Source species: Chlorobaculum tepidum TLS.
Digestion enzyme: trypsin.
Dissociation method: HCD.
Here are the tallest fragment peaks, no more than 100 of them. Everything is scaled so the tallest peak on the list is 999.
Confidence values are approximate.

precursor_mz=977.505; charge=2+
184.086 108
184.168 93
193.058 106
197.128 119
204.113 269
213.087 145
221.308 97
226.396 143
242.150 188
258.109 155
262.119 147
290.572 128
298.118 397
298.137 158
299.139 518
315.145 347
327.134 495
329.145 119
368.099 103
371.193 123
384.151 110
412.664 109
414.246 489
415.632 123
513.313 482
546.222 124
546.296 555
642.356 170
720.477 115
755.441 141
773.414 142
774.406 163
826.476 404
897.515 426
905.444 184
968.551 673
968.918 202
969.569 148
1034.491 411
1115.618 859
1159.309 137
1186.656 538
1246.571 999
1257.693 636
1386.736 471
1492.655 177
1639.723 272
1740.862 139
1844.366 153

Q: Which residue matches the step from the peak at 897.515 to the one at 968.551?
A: The observed gap, 71.036, agrees with the residue mass of alanine (A), 71.037.

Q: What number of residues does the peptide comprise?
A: It has 18 residues.

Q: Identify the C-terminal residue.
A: R (arginine).

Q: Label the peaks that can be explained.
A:
- 414.246: y4
- 513.313: y5
- 642.356: y6
- 755.441: y7
- 826.476: y8
- 897.515: y9
- 968.551: y10
- 1115.618: y11
- 1186.656: y12
- 1257.693: y13
- 1386.736: y14
- 327.134: b2
- 299.139: a2
- 197.128: int(VP)
- 242.150: int(LQ)
- 258.109: int(QE)
- 329.145: int(QEA)
- 371.193: int(LQE)

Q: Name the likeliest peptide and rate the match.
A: YYLQEAAFAAALEVPAAR
Confidence: confident, 99%
Alternative assignments: none found
Looks chimeric with: WQFNMPDEMLDAVSNR/2 at m/z 976.94, with b2 315.145, y5 546.296, y7 774.406, y8 905.444, y9 1034.491, y11 1246.571